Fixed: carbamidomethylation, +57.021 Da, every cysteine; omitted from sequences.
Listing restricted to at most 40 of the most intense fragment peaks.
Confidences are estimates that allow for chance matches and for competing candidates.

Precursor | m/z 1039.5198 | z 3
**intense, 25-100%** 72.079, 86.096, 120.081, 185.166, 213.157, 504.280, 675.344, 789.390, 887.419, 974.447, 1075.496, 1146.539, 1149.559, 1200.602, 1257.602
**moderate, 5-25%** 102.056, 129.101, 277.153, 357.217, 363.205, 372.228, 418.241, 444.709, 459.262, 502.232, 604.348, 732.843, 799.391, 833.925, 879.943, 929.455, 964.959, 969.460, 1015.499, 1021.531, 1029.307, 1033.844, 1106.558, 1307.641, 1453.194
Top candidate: LVSGFVDTPATAAETLVYLATSPDAADVSGR and a sodium ion in place of a proton (+21.982 Da), position not fixed by the fragments 0.40
Observed mass: 3115.538 Da
Annotation:
y9 887.419
y25 2+ 1257.602
b2 213.157
y11 1075.496
a2 185.166
y23 2+ 1149.559
immonium L/I 86.096
y12 1146.539
y10 974.447
b5 504.280
immonium F 120.081
y7 675.344
immonium V 72.079
parent-NH3 3+ 1033.844
int YL 277.153
y4 418.241
b4 357.217

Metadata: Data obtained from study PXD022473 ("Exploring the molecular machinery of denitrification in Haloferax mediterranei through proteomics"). The analysed material came from Haloferax mediterranei ATCC 33500. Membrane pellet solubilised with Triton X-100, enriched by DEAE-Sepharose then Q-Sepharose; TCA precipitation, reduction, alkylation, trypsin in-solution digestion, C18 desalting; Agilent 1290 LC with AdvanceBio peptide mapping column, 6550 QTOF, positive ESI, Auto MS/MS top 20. Protein digestion was performed with trypsin. The technique used to fragment the peptides was CID.